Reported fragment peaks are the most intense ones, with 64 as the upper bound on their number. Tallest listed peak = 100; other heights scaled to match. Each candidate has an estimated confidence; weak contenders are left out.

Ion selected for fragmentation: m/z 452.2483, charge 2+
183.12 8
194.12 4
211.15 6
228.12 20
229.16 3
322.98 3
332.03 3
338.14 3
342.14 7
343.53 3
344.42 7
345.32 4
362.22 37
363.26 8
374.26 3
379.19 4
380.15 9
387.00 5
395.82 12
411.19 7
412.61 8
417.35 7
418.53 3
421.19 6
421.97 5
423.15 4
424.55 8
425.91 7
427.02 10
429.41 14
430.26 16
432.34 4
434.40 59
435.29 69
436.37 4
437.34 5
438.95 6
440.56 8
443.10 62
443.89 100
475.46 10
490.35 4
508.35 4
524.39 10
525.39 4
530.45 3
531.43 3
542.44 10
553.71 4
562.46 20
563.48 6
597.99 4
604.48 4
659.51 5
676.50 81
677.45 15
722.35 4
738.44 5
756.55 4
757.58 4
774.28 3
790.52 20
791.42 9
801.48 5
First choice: LNNSISQK, probability 99%
Chemical formula: C37H66N12O14
Monoisotopic mass: 902.4821 Da
Precursor error: -0.1 ppm
Backbone bonds with an ion: 6 of 7
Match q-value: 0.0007
Neutral mass: 902.482 Da
Order not shown by the fragments: S6-Q7
Peak labels:
183.12 8 ?
194.12 4 ?
211.15 6 b2-NH3
228.12 20 b2
229.16 3 ?
322.98 3 ?
332.03 3 ?
338.14 3 ?
342.14 7 ?
343.53 3 ?
344.42 7 ?
345.32 4 ?
362.22 37 y3
363.26 8 y3 isotope
374.26 3 ?
379.19 4 ?
380.15 9 ?
387.00 5 ?
395.82 12 y7++
411.19 7 ?
412.61 8 ?
417.35 7 ?
418.53 3 ?
421.19 6 ?
421.97 5 ?
423.15 4 ?
424.55 8 ?
425.91 7 ?
427.02 10 ?
429.41 14 b4
430.26 16 ?
432.34 4 ?
434.40 59 ?
435.29 69 ?
436.37 4 ?
437.34 5 ?
438.95 6 ?
440.56 8 ?
443.10 62 p-H2O++
443.89 100 ?
475.46 10 y4
490.35 4 ?
508.35 4 ?
524.39 10 b5-H2O
525.39 4 ?
530.45 3 ?
531.43 3 ?
542.44 10 b5
553.71 4 ?
562.46 20 y5
563.48 6 y5 isotope
597.99 4 ?
604.48 4 ?
659.51 5 y6-NH3
676.50 81 y6
677.45 15 y6 isotope
722.35 4 ?
738.44 5 ?
756.55 4 ?
757.58 4 b7
774.28 3 ?
790.52 20 y7
791.42 9 y7 isotope
801.48 5 ?

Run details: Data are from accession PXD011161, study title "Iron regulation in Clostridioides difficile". The sample under study is from Clostridioides difficile 050-P50-2011. Cells lysed by sonication in urea/thiourea/CHAPS buffer, acetone precipitation, SDS-PAGE with lanes cut into 10 slices, in-gel trypsin digestion; nanoLC (self-packed C18, 80 min acetic acid/acetonitrile gradient) on an Orbitrap Elite. Sample conditions: material: cells (cytoplasmic proteome); genotype: wild type; treatment: high iron; dose: 15 µM iron; time: exponential growth phase; medium: Clostridium difficile minimal medium (CDMM). The enzyme used for digestion was trypsin. Note that the data were acquired on LTQ Orbitrap Elite with CID fragmentation. Low-resolution MS/MS; allow 0.5 m/z on fragment masses.